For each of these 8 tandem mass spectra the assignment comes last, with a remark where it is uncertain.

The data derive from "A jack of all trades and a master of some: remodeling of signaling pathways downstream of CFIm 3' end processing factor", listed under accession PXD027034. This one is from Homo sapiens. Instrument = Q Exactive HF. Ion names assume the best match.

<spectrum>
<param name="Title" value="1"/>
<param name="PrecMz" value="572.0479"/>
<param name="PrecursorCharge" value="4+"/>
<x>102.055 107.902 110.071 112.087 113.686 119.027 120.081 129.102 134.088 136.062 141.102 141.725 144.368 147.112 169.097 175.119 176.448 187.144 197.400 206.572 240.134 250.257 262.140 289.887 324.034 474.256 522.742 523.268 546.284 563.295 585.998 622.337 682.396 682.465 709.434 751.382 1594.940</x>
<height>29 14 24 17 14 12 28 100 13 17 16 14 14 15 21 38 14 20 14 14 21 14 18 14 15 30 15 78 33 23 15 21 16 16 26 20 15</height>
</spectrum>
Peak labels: no assignments
Sequences that fit: no reliable match

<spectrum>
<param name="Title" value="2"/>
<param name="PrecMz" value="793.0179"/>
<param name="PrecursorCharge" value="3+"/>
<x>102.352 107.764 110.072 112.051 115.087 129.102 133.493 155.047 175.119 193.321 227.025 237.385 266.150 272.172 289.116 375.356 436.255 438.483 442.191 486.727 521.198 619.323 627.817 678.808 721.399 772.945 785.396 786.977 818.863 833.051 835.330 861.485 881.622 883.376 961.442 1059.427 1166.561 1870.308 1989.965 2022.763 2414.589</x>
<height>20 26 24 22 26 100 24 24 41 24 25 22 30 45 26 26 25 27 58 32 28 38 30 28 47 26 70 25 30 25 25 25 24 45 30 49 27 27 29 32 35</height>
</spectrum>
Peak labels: no assignments
Sequences that fit: no reliable match

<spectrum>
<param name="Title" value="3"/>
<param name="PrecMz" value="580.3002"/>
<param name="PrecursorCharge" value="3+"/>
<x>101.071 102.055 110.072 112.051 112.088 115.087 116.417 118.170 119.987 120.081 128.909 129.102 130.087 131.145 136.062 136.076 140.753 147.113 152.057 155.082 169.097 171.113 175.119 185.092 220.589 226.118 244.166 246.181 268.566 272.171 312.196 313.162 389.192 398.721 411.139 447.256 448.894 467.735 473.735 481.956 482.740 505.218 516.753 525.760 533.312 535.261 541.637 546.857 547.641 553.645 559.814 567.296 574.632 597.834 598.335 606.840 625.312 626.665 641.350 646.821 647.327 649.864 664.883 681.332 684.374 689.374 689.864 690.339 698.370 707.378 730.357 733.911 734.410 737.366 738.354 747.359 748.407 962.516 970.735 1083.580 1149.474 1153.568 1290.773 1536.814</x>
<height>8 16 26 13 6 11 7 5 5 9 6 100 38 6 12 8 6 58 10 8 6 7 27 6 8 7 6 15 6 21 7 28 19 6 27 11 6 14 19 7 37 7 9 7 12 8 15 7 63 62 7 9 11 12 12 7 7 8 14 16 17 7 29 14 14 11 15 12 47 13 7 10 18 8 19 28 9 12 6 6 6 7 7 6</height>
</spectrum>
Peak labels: 102.055 -> imm(E), 112.088 -> imm(R-NH3), 129.102 -> y1-H2O, 130.087 -> y1-NH3, 147.113 -> y1, 246.181 -> y2, 313.162 -> b3-H3PO4, 389.192 -> b6 2+, 411.139 -> b3, 447.256 -> y4, 516.753 -> b9-H2O 2+, 525.760 -> b9 2+, 533.312 -> b10-H3PO4 2+, 547.641 -> p-H3PO4 3+, 559.814 -> y10 2+, 574.632 -> p-NH3 3+, 597.834 -> b11-H3PO4 2+, 598.335 -> b11-H3PO4 2+ isotope, 641.350 -> b12-H3PO4 2+, 646.821 -> b11 2+, 647.327 -> b11 2+ isotope, 664.883 -> y12 2+, 681.332 -> b12-H2O 2+, 689.374 -> y6, 690.339 -> b12 2+, 698.370 -> b13-H3PO4 2+, 738.354 -> b13-H2O 2+, 747.359 -> b13 2+, 962.516 -> y9
Sequences that fit:
#1 SRS[Phospho]PLRATTLESNVK (medium)
#2 S[Phospho]RSPLRATTLESNVK (very low)
Taxon: Homo sapiens

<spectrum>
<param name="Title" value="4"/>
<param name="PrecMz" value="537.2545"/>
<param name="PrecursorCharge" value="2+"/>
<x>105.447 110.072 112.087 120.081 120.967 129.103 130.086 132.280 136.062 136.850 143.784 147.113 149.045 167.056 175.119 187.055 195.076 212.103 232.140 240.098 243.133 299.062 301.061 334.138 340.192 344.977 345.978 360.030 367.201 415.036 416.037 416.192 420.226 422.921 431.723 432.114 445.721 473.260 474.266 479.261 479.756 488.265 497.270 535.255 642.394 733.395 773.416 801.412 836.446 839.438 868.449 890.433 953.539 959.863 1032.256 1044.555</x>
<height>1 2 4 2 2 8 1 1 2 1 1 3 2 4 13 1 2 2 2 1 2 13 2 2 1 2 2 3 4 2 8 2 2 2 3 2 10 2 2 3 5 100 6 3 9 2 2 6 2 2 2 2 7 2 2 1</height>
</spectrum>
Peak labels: no assignments
Sequences that fit: not identified

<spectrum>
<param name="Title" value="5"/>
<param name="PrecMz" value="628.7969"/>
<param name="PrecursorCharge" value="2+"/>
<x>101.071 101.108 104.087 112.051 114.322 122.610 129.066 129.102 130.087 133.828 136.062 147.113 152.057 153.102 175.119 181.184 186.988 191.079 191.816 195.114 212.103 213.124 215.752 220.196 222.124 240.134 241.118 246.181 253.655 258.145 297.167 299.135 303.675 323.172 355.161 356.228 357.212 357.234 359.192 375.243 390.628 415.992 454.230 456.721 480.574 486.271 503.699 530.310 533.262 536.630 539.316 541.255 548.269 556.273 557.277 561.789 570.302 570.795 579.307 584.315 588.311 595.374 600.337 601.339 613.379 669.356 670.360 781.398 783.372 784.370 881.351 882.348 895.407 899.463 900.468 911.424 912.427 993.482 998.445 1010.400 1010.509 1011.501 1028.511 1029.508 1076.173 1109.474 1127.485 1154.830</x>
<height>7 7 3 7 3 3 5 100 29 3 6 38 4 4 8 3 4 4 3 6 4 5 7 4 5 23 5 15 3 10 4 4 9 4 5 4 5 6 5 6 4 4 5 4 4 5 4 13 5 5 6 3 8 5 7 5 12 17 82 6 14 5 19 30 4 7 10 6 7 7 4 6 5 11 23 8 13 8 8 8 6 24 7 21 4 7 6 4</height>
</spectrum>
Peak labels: no assignments
Sequences that fit: unidentified

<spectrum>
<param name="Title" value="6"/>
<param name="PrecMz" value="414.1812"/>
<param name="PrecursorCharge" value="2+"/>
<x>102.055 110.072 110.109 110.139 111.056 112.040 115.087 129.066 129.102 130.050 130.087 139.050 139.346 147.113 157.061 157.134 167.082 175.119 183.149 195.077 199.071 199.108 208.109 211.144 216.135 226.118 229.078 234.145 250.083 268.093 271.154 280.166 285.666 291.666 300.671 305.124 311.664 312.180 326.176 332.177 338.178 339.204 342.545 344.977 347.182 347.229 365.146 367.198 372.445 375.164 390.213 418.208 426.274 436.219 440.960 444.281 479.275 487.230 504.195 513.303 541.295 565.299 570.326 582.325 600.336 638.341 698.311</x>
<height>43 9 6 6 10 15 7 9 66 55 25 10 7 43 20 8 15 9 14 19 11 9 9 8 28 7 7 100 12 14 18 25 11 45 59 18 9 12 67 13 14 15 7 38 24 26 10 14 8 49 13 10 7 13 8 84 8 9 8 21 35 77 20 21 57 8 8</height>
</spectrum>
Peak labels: 102.055 -> a1, 129.102 -> y1-H2O, 130.087 -> y1-NH3, 147.113 -> y1, 199.071 -> b2-H2O, 216.135 -> y2-H2O, 234.145 -> y2, 300.671 -> y6-H3PO4 2+, 347.229 -> y3, 426.274 -> y4-H2O, 444.281 -> y4, 513.303 -> y5-H3PO4, 600.336 -> y6-H3PO4, 698.311 -> y6
Sequences that fit:
#1 ESS[Phospho]PLSK (fairly high)
Calculated mass: 826.3474 Da; Error: +0.6 ppm; Matched intensity: 39%

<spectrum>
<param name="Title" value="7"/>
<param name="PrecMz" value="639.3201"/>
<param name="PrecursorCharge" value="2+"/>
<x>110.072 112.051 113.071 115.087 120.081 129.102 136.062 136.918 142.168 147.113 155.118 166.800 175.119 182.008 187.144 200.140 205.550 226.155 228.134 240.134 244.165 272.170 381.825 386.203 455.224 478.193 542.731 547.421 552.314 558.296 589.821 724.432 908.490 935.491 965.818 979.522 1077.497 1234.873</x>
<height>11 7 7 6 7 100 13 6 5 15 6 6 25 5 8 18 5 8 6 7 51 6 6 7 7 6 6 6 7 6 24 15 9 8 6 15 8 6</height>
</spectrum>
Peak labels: no assignments
Sequences that fit: not identified

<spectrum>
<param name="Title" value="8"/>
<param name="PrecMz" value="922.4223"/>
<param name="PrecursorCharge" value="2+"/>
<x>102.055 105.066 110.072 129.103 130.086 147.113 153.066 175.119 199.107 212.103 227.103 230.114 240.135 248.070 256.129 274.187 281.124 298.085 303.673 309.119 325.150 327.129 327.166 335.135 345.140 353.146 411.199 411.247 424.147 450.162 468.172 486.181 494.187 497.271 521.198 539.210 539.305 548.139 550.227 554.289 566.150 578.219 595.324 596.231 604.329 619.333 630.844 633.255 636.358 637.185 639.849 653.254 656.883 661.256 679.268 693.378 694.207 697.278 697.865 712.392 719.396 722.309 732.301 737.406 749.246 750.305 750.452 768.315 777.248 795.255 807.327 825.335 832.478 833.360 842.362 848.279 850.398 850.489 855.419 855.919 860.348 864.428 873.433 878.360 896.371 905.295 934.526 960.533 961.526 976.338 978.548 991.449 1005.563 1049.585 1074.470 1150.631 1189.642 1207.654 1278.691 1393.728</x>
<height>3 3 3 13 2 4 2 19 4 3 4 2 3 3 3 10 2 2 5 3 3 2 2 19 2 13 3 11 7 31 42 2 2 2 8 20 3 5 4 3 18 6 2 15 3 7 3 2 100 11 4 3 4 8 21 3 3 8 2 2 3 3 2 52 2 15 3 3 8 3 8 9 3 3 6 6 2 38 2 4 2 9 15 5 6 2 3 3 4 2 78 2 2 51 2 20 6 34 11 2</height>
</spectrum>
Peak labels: no assignments
Sequences that fit: unassigned